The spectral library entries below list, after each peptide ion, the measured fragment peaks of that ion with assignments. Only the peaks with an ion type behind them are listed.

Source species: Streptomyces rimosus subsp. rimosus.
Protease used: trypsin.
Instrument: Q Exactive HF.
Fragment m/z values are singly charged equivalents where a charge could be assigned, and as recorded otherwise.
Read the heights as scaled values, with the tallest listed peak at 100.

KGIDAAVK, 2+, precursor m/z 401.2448
ion at 72.0818, 30 [V immonium]
ion at 84.0817, 100 [K-NH3 immonium]
ion at 86.0973, 21 [L/I immonium]
ion at 101.1081, 5 [a1]
ion at 129.1028, 42 [y1-H2O]
ion at 130.0868, 20 [y1-NH3]
ion at 147.1134, 28 [y1]
ion at 169.0982, 3 [b2-NH3]
ion at 246.1824, 7 [y2]
ion at 258.1093, 5 [internal-DAA]
ion at 286.1417, 3 [internal-GID]
ion at 299.2111, 2 [b3]
ion at 317.2203, 2 [y3]
ion at 357.1778, 5 [internal-GIDA]
ion at 388.2563, 6 [y4]
ion at 397.2111, 1 [b4-NH3]
ion at 414.2420, 2 [b4]
ion at 468.2503, 2 [b5-NH3]
ion at 485.2749, 4 [b5]
ion at 503.2898, 7 [y5]
ion at 539.2838, 5 [b6-NH3]
ion at 556.3118, 8 [b6]
ion at 616.3800, 3 [y6]
ion at 627.3839, 2 [a7]
ion at 655.3843, 4 [b7]
ion at 673.3910, 24 [y7]
Certainty: high

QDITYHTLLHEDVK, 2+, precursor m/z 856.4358
ion at 129.1026, 26 [y1-H2O]
ion at 130.0867, 16 [y1-NH3]
ion at 147.1131, 35 [y1]
ion at 226.0826, 19 [b2-H2O]
ion at 244.0933, 54 [b2]
ion at 246.1817, 61 [y2]
ion at 339.1675, 12 [b3-H2O]
ion at 357.1775, 26 [b3]
ion at 361.2084, 25 [y3]
ion at 382.1365, 15 [internal-HED]
ion at 440.2150, 22 [b4-H2O]
ion at 441.1997, 27 [b4-NH3]
ion at 490.2523, 28 [y4]
ion at 603.2850, 12 [b5-H2O]
ion at 627.3121, 53 [y5]
ion at 724.8452, 27 [b12-H2O++]
ion at 740.4005, 23 [y6]
ion at 842.3659, 12 [b7-NH3]
ion at 853.4796, 24 [y7]
ion at 954.5242, 67 [y8]
ion at 972.4810, 12 [b8]
ion at 1068.5416, 29 [b9-NH3]
ion at 1073.5803, 13 [y9-H2O]
ion at 1091.5870, 89 [y9]
ion at 1254.6501, 36 [y10]
ion at 1355.6995, 48 [y11]
ion at 1449.6698, 100 [b12-NH3]
ion at 1466.6960, 41 [b12]
Certainty: high

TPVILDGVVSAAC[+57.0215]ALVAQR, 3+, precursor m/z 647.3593
ion at 159.0760, 12 [internal-SA]
ion at 169.1339, 10 [internal-PV-CO]
ion at 171.1131, 12 [a2]
ion at 175.1194, 41 [y1]
ion at 185.1287, 10 [internal-AL]
ion at 185.1655, 9 [internal-VI-CO]
ion at 197.1289, 15 [internal-PV]
ion at 200.1035, 8 [internal-AQ]
ion at 201.1240, 10 [internal-LD-CO]
ion at 204.0806, 7 [internal-AC[+57.0215]-CO]
ion at 213.1598, 11 [internal-VI]
ion at 229.1181, 7 [internal-LD]
ion at 232.0758, 12 [internal-AC[+57.0215]]
ion at 286.1496, 10 [y2-NH3]
ion at 298.1749, 22 [b3]
ion at 303.1779, 14 [y2]
ion at 310.2119, 11 [internal-PVI]
ion at 345.1584, 8 [internal-C[+57.0215]AL]
ion at 374.2148, 56 [y3]
ion at 411.2610, 18 [b4]
ion at 473.2842, 74 [y4]
ion at 524.3464, 8 [b5]
ion at 538.3245, 8 [internal-PVILD]
ion at 586.3695, 69 [y5]
ion at 639.3759, 14 [b6]
ion at 657.4062, 79 [y6]
ion at 678.3838, 12 [b7-H2O]
ion at 696.3928, 40 [b7]
ion at 767.4691, 13 [a8]
ion at 777.4521, 11 [b8-H2O]
ion at 795.4635, 80 [b8]
ion at 817.4368, 100 [y7]
ion at 888.4740, 68 [y8]
ion at 894.5334, 30 [b9]
ion at 959.5122, 20 [y9]
ion at 963.5542, 78 [b10-H2O]
ion at 981.5640, 20 [b10]
ion at 1034.5920, 35 [b11-H2O]
ion at 1046.5446, 38 [y10]
Certainty: high

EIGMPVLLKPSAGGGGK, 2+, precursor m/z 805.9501
ion at 129.1027, 15 [y1-H2O]
ion at 147.1130, 6 [y1]
ion at 169.1339, 12 [internal-PV-CO]
ion at 197.1291, 19 [internal-PV]
ion at 215.1397, 13 [a2]
ion at 225.1234, 12 [b2-H2O]
ion at 243.1339, 5 [b2]
ion at 282.1458, 11 [b3-H2O]
ion at 300.1557, 40 [b3]
ion at 310.2138, 12 [internal-PVL]
ion at 423.2979, 4 [internal-PVLL]
ion at 431.1957, 4 [b4]
ion at 492.7975, 4 [y11++]
ion at 630.3221, 64 [y8]
ion at 684.8926, 5 [y15++]
ion at 758.4170, 23 [y9]
ion at 871.5040, 16 [y10]
ion at 984.5877, 22 [y11]
ion at 1083.6581, 4 [y12]
ion at 1180.7090, 100 [y13]
ion at 1311.7472, 4 [y14]
ion at 1368.7682, 5 [y15]
Certainty: high